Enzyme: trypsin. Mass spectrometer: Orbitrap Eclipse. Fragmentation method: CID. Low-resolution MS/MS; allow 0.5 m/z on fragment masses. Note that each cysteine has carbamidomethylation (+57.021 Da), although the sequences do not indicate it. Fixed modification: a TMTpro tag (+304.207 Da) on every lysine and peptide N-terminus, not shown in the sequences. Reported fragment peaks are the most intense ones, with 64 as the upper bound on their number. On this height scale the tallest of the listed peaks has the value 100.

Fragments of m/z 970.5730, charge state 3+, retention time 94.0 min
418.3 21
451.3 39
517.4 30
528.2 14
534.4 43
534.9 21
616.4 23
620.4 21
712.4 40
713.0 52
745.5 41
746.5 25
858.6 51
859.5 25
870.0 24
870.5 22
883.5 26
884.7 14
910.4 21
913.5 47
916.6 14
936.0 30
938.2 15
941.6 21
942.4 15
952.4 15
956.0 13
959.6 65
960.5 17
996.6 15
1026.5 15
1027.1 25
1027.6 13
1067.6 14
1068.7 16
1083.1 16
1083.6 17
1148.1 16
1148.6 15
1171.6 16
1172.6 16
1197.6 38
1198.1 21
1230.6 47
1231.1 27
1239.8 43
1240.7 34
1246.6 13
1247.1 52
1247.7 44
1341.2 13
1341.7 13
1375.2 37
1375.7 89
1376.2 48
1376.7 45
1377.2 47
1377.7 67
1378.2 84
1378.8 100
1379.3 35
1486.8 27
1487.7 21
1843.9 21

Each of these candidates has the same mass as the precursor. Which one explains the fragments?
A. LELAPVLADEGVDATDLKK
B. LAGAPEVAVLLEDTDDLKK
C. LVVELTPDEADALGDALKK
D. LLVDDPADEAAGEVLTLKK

Option C: LVVELTPDEADALGDALKK. Looking at matched b and y ions, we get 7 for A, 7 for B, 23 for C and 9 for D.

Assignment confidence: very strong
Assigned peaks:
m/z 959.6: b6
m/z 1247.1: y18^2+
m/z 858.6: b5
m/z 1230.6: b18^2+
m/z 1239.8: y6
m/z 534.4: y4^2+
m/z 745.5: b4
m/z 712.4: y8^2+
m/z 451.3: y1
m/z 1197.6: y17^2+
m/z 1240.7: y6 iso1
m/z 517.4: b2
m/z 1486.8: b11
m/z 883.5: y2
m/z 1027.1: y14^2+
m/z 859.5: b5 iso1
m/z 746.5: b4 iso1
m/z 870.0: y11^2+
m/z 616.4: b3
m/z 620.4: y6^2+
m/z 941.6: b6-H2O
m/z 1487.7: b11 iso1
m/z 418.3: b1
m/z 960.5: b6 iso1
m/z 1083.6: y15^2+
m/z 1171.6: b8
m/z 1148.1: y16^2+
m/z 942.4: b6-H2O iso1
m/z 996.6: y3
m/z 884.7: y2 iso1
m/z 1067.6: y4